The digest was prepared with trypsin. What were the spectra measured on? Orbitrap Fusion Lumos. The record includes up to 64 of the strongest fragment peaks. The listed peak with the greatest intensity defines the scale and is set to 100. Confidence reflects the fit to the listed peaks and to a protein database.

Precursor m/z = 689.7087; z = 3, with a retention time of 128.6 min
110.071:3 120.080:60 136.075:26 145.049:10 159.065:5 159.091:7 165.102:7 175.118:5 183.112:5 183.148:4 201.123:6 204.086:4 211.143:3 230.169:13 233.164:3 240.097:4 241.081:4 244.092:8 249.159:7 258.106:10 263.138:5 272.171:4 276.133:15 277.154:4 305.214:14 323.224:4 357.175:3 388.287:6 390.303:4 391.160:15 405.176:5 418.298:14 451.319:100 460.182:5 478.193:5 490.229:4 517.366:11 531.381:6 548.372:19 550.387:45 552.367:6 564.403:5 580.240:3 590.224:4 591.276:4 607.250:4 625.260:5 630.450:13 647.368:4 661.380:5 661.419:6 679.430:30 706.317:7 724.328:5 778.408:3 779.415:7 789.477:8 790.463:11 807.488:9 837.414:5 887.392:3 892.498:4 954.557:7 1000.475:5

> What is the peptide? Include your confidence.
ISFNEFVYIFQEVK(tmtpro) (prob. 99%)

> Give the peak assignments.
{"120.080": "imm(F)", "136.075": "imm(Y)", "183.112": "b2-H2O", "201.123": "b2", "240.097": "internal-QE-H2O", "244.092": "internal-NE", "249.159": "internal-YI-CO", "258.106": "internal-QE", "263.138": "internal-VY", "276.133": "internal-FQ", "277.154": "internal-YI", "305.214": "intact tag", "357.175": "internal-QEV", "391.160": "internal-FNE", "405.176": "internal-FQE", "451.319": "y1", "478.193": "internal-SFNE", "490.229": "internal-NEFV", "550.387": "y2", "591.276": "b5", "661.419": "y3-H2O", "679.430": "y3", "789.477": "y4-H2O", "790.463": "y4-NH3", "807.488": "y4", "837.414": "b7", "954.557": "y5", "1000.475": "b8"}

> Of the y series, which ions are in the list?
y1, y2, y3, y4 and y5.